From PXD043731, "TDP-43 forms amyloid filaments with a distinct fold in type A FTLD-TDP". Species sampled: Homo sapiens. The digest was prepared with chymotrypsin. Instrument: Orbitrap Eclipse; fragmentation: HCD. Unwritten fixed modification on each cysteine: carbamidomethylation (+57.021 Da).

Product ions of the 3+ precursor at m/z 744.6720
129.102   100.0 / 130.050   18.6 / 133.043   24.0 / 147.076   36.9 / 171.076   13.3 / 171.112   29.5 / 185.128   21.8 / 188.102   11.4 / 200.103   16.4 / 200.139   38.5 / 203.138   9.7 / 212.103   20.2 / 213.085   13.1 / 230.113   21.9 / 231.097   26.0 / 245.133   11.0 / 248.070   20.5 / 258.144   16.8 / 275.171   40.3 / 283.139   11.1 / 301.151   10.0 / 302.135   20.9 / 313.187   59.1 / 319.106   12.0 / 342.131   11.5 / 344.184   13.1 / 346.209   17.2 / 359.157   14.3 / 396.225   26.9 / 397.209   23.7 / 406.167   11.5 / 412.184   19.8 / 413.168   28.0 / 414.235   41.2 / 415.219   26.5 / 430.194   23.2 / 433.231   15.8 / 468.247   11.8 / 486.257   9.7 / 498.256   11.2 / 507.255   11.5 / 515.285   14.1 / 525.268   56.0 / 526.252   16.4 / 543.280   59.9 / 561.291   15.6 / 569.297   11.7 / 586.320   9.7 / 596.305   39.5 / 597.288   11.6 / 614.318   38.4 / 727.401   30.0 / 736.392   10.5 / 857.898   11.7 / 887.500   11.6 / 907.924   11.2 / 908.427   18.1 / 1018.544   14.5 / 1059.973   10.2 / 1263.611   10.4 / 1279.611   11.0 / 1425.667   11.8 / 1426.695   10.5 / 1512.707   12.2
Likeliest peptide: IGSCTNSSYEDMGRSAAVAKQ - firm
Modifications: only the fixed ones
Calculated monoisotopic mass: 2230.9947 Da
From protein: Aconitate hydratase, mitochondrial (ACO2, Q99798)
Position in protein: 382-402
Species: Homo sapiens
Specificity: one end was not made by the enzyme
Order not shown by the fragments: I1-G2, T5-S7, Y9-D11, G13-V18
Peak annotations: 130.050 = y1-NH3, 133.043 = C(cam) immonium, 147.076 = y1, 171.112 = b2, 258.144 = b3, 275.171 = y2, 346.209 = y3, 887.500 = y9, 907.924 = y17++, 908.427 = y17++ iso1, 1018.544 = y10, 1425.667 = y13, 1512.707 = y14